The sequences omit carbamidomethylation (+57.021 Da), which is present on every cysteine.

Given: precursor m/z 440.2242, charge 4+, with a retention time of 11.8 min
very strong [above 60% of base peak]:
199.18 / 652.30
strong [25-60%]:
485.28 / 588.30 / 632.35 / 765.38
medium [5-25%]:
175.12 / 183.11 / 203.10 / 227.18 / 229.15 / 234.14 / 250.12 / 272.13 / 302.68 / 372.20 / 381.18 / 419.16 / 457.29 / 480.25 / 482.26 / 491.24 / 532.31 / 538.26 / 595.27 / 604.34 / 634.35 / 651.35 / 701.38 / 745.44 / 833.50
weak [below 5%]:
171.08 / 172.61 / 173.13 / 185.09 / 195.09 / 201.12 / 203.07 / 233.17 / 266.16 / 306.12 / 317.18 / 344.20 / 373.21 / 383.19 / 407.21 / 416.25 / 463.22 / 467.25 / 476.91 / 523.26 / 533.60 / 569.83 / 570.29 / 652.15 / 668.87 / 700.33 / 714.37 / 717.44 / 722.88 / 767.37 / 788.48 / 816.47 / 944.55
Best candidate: SRGALFLAKHGECQSP (prob. 99%)
Modifications: only the fixed ones
Monoisotopic mass: 1756.8679 Da
Mass error: -0.1 ppm
Share of listed intensity explained: 24%
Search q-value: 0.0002
From protein: Double-headed protease inhibitor, submandibular gland (LOC101672856, A0A8U0SRW8)
Residues: 146-161
Observed mass: 1756.868 Da
Stretches of unproven order: S1-A4, H10-G11, S15-P16
Peak assignments:
203.10 → y2
372.20 → b4
485.28 → b5
632.35 → b6
745.44 → b7
816.47 → b8
944.55 → b9
569.83 → b11++
634.35 → b12++
714.37 → b13++
185.09 → y2-H2O
234.14 → b5-H2O++
532.31 → b10-H2O++
344.20 → a4
457.29 → a5
717.44 → a7
788.48 → a8

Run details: Source organism: Mustela nigripes. Conditions of this sample: material: semen (pooled by diet group); method: C18 nanoLC 60 min, Orbitrap Exploris 480, data-dependent acquisition. Protein digestion was performed with trypsin.